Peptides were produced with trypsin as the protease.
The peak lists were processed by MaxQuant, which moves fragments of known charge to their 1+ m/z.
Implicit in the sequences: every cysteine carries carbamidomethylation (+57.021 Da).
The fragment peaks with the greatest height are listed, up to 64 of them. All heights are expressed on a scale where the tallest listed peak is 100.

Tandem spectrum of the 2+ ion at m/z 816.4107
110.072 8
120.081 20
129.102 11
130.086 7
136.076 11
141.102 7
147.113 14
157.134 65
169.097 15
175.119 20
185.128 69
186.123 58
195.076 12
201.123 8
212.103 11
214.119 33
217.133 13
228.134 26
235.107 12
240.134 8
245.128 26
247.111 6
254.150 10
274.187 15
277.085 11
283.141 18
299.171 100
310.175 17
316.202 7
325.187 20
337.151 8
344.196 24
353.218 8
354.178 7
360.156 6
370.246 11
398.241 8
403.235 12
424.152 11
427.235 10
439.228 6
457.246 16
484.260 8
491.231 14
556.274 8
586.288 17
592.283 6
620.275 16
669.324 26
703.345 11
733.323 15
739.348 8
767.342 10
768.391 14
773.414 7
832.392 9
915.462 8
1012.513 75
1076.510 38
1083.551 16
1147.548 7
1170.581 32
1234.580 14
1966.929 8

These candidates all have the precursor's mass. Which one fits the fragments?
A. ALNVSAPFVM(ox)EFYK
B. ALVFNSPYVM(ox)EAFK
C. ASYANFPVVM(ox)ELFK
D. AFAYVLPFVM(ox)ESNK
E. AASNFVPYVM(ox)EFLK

Answer A: ALNVSAPFVM(ox)EFYK.

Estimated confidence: 99%
Interpreted peaks:
120.081 → imm F
129.102 → y1-H2O
130.086 → y1-NH3
136.076 → imm Y
147.113 → y1
157.134 → a2
185.128 → b2
299.171 → b3
310.175 → y2
344.196 → internal PFV
370.246 → a4
398.241 → b4
424.152 → internal M(ox)EF
457.246 → y3
491.231 → internal PFVM(ox)
586.288 → y4
620.275 → internal PFVM(ox)E
669.324 → y5-CH4SO
733.323 → y5
767.342 → internal PFVM(ox)EF
768.391 → y6-CH4SO
832.392 → y6
915.462 → y7-CH4SO
1012.513 → y8-CH4SO
1076.510 → y8
1083.551 → y9-CH4SO
1147.548 → y9
1170.581 → y10-CH4SO
1234.580 → y10